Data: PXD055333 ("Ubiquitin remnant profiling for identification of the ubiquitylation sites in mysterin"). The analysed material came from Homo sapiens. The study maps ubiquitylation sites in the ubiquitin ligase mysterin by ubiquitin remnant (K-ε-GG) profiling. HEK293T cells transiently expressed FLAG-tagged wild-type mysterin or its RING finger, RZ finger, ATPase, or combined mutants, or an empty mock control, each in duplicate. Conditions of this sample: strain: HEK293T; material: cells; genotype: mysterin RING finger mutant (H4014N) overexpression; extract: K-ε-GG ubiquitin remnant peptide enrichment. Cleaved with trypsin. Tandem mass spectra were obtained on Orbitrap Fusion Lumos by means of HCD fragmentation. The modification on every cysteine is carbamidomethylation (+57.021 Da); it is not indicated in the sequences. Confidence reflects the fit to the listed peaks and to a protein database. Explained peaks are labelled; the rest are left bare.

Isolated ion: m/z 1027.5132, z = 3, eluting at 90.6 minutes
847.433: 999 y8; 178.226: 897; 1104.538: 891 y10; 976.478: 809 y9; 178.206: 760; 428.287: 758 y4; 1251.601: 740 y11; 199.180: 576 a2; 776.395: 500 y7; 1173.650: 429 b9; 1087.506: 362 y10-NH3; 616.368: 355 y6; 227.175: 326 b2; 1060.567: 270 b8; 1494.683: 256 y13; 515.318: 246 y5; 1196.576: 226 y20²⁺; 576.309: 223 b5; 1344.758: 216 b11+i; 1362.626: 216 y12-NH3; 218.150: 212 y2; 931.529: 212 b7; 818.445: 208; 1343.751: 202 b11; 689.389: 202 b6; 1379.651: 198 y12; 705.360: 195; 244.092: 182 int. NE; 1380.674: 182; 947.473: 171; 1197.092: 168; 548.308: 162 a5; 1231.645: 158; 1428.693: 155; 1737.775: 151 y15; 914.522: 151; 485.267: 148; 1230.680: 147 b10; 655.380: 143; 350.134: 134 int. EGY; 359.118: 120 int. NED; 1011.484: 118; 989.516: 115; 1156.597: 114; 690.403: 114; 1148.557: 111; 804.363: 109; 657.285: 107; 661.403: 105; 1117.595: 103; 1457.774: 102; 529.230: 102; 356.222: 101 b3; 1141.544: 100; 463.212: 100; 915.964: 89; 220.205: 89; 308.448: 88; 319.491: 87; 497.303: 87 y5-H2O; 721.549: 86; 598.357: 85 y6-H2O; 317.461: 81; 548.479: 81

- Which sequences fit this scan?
  LLEGYLK[+114.0429]EIGINEDQFQEACTSPLAK
Confidence: 99%
Other possibilities: nothing close

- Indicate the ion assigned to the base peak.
  Ion: y8. m/z: 847.433. Corresponds to the last 8 residues (ACTSPLAK), charge 1+.

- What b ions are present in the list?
  b2, b3, b5, b6, b7, b8, b9, b10 and b11.